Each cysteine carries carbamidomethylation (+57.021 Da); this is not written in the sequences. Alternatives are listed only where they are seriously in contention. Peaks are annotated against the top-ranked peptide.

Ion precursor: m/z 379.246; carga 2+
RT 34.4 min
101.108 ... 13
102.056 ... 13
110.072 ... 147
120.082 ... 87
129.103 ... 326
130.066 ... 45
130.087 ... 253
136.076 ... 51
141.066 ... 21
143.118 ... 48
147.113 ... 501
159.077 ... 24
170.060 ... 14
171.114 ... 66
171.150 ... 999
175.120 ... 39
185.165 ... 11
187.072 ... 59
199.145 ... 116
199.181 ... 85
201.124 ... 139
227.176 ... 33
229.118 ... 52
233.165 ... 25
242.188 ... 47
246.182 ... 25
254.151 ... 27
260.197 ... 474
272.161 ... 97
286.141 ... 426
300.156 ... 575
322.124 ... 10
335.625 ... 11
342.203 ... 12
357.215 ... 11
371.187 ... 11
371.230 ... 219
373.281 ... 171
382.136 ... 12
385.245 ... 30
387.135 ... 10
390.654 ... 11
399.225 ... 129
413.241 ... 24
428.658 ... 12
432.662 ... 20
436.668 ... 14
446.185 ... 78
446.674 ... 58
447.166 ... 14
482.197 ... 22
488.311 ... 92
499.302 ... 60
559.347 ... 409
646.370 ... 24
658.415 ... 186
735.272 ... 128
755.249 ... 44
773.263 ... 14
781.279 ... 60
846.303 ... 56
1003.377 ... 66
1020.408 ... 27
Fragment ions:
101.108  Imm-K
129.103  y1-H2O
130.087  y1-NH3
143.118  int. VA-CO
147.113  y1
159.077  int. AD-CO
171.114  int. VA
171.150  a2
187.072  int. AD
199.145  b2
199.181  int. II-CO
201.124  int. DI-CO
227.176  int. II
229.118  int. DI
242.188  a3
260.197  y2
286.141  int. VAD
300.156  int. ADI
342.203  int. DII
373.281  y3
399.225  int. VADI
413.241  int. ADII
488.311  y4
559.347  y5
658.415  y6
Possible identities: {"VVADIIK": "highly likely"}
Bond coverage: 6 of 6; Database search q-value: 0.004; Observed mass: 756.477 Da; Stretches of unproven order: none

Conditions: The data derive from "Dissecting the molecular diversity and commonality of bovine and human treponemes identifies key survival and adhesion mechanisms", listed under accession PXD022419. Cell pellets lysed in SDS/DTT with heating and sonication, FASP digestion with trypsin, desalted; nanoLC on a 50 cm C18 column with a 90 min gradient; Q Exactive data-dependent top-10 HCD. Conditions of this sample: material: cell pellet. Digestion enzyme: trypsin. Instrument used: Q Exactive.